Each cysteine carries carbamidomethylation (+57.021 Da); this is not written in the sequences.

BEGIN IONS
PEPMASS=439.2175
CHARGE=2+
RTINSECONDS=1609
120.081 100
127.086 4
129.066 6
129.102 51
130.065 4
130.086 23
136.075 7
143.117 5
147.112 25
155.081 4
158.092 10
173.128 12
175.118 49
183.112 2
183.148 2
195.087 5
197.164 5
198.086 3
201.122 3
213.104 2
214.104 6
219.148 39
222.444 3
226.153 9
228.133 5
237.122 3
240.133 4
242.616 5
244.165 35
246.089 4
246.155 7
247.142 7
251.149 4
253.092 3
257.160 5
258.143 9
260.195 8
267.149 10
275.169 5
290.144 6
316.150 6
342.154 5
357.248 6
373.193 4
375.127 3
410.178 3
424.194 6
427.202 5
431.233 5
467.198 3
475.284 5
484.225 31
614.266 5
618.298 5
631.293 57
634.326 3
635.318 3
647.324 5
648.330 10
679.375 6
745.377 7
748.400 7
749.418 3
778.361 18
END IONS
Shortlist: {"VFFGHDR": "confident, 99%"}
Molecular formula: C41H56N12O10
Calculated monoisotopic mass: 876.4242 Da
Protein: Trafficking protein particle complex 8 (Trappc8, A0A286YCX6)
Species: Mus musculus
Neutral mass: 876.420 Da
Assignments: 120.081 = immonium F, 158.092 = y1-NH3+, 175.118 = y1+, 195.087 = int(GH), 219.148 = a2+, 242.616 = y4++, 247.142 = b2+, 253.092 = int(HD), 290.144 = y2+, 316.150 = y5++, 342.154 = int(FGH), 410.178 = y3-NH3+, 427.202 = y3+, 467.198 = y4-NH3+, 484.225 = y4+, 614.266 = y5-NH3+, 631.293 = y5+, 778.361 = y6+

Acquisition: Organism(s): Mus musculus. Sample details: material: male germ cells; fraction: fraction 3. Protein cleavage by trypsin. Run on Q Exactive HF, fragmented with HCD.